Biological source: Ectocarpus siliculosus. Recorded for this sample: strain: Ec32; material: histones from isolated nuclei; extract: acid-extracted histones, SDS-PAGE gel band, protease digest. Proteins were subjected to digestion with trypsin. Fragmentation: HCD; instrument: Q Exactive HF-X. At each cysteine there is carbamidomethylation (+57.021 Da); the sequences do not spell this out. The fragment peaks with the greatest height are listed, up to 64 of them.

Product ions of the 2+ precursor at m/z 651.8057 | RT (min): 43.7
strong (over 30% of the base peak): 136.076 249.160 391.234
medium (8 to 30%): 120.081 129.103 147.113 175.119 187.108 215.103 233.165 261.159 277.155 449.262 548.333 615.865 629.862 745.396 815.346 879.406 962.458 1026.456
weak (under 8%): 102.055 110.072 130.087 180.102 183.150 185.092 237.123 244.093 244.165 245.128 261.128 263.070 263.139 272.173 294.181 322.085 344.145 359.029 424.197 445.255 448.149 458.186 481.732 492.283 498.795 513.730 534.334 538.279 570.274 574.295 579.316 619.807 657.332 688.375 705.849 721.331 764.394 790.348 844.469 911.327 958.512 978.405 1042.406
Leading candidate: YIM[+15.9949]DNASTPFK
Reliability: 99%
Other possibilities: nothing close
PTMs: oxidation on M3
Monoisotopic mass: 1301.5962 Da
Precursor error: +0.5 ppm
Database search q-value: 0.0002
Source protein: Protein disulfide-isomerase (Pdi3, D7FM90)
Taxon: Ectocarpus siliculosus
Neutral mass: 1301.597 Da
Annotated peaks: {"immonium Y": 136.08, "a2": 249.16, "y3": 391.23, "y9": 1026.46, "immonium F": 120.08, "y9-CH4SO": 962.46, "b2": 277.16, "y1-H2O": 129.10, "y1": 147.11, "y7": 764.39, "y5": 579.32, "y4": 492.28, "y1-NH3": 130.09, "y2": 294.18, "int(M[+15.9949]DNA)": 448.15, "y9++": 513.73, "y9-CH4SO++": 481.73, "int(M[+15.9949]D)": 263.07, "int(PF)": 245.13, "prec-CH4SO++": 619.81, "int(IM[+15.9949])": 261.13, "y10++": 570.27}